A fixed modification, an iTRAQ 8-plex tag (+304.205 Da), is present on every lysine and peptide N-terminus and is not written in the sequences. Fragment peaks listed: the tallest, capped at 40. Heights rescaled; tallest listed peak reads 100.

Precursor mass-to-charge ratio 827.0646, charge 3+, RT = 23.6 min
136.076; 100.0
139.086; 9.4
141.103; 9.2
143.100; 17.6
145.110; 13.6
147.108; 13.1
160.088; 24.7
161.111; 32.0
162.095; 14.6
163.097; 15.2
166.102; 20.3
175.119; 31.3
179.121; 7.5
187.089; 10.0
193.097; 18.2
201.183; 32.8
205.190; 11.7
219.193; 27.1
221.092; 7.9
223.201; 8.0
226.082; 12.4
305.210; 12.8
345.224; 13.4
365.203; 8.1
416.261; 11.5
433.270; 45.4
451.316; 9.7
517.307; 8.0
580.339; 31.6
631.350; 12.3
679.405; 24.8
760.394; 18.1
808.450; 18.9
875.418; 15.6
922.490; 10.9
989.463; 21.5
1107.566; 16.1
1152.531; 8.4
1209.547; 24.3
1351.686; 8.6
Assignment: QFVENQGYGYNDENTAGLR
ID confidence: 99%
Competing matches: nothing close
Modified residues: only the fixed ones
Chemical formula: C100[13C]7H159N30[15N]O37
Calculated mass: 2478.1718 Da
Precursor mass error: +0.1 ppm
Share of listed intensity explained: 60%
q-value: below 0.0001
Protein match: G protein-coupled receptor, class C, group 5, member Ba (A0A3Q1GNR4)
Protein positions: 327-345
Measured neutral mass: 2478.172 Da
Matched peaks:
immonium Y 136.08
y1 175.12
internal GY-CO 193.10
internal GY 221.09
whole tag 305.21
y3 345.22
y4 416.26
b1 433.27
y5 517.31
b2 580.34
y6 631.35
b3 679.41
y7 760.39
b4 808.45
y8 875.42
b5 922.49
y9 989.46
b7 1107.57
y10 1152.53
y11 1209.55

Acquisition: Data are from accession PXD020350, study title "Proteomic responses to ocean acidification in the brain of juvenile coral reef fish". The specimen is from Acanthochromis polyacanthus. The sample: material: whole brain; time: juvenile, 5 weeks old; extract: protein, tryptic peptides, SCX fractionated; mixed channels: control and elevated CO2 (short-term, long-term, inter-generational) for sensitive and tolerant parental phenotypes. Digested with trypsin. Run on Q Exactive HF.